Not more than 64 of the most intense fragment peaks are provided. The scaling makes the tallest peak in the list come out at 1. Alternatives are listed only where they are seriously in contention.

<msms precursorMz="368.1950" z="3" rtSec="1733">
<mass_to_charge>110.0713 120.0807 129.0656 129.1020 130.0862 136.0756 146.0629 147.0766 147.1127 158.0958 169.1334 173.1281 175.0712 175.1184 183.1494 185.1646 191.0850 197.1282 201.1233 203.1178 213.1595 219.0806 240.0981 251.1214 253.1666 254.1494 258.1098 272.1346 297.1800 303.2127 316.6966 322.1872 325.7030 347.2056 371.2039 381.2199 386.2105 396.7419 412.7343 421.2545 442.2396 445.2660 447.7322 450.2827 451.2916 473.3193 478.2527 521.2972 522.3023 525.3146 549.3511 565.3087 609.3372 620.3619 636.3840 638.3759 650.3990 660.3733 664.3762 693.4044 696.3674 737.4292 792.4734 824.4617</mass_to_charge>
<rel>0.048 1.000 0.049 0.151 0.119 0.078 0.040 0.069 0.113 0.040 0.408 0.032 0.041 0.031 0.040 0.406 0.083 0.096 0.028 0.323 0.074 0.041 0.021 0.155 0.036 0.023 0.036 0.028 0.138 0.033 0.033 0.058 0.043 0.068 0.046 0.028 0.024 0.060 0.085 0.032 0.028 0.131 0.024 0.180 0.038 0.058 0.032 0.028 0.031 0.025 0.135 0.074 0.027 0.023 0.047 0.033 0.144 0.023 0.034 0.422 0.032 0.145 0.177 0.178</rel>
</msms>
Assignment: FMSSTVFRK
Reliability: very strong
Close rivals: none
Precursor error: -0.8 ppm; Protein match: Phosphatidylinositol 4-phosphate 5-kinase type-1 gamma (Pip5k1c, O70161); Protein's organism: Mus musculus; Neutral mass: 1101.563 Da
Assigned peaks: immonium F (120.0807) | y1-H2O (129.1020) | y1-NH3 (130.0862) | y1 (147.1127) | a2 (251.1214) | y2 (303.2127) | y5-H2O++ (316.6966) | y5++ (325.7030) | y7++ (412.7343) | y3 (450.2827) | y8++ (478.2527) | y4 (549.3511) | y5 (650.3990) | y6 (737.4292) | y7 (824.4617)

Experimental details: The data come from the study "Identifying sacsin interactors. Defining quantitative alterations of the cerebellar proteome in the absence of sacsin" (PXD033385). Organisms in this study: Homo sapiens and Mus musculus. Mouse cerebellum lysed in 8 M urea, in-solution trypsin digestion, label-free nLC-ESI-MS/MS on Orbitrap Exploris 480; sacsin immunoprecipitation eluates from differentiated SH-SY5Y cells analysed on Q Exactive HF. Conditions of this sample: strain: C57BL/6; material: cerebellum; genotype: Sacs knockout; extract: whole tissue lysate (8 M urea); method: Orbitrap Exploris 480. The peptides come from proteins digested with trypsin. The technique used to fragment the peptides was HCD.